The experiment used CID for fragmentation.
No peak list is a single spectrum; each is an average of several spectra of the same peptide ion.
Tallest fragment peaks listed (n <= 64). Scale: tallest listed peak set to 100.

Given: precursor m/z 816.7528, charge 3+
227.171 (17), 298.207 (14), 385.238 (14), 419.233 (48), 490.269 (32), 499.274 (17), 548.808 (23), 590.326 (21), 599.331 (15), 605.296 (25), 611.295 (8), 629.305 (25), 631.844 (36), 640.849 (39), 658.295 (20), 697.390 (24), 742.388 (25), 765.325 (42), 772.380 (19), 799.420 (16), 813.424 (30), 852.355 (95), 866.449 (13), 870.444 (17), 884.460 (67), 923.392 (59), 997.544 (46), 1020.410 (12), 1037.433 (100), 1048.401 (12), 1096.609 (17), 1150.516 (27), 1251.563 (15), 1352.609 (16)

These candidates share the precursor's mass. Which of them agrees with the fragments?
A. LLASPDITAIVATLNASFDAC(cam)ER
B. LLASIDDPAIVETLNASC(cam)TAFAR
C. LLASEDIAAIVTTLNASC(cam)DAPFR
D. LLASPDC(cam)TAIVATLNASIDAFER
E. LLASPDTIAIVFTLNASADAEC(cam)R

The peptide is LLASEDIAAIVTTLNASC(cam)DAPFR (C). Series b and y, matched ions: 3 for A, 3 for B, 19 for C, 3 for D and 3 for E.

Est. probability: 99%
Ion assignments:
- y3, 419.233
- y4, 490.269
- y5, 605.296
- y6, 765.325
- y7, 852.355
- y8, 923.392
- y9, 1037.433
- y10, 1150.516
- y11, 1251.563
- y12, 1352.609
- b2, 227.171
- b3, 298.207
- b4, 385.238
- b6, 629.305
- b7, 742.388
- b8, 813.424
- b9, 884.460
- b10, 997.544
- b11, 1096.609
- y9-NH3, 1020.410
- b6-H2O, 611.295
- b9-H2O, 866.449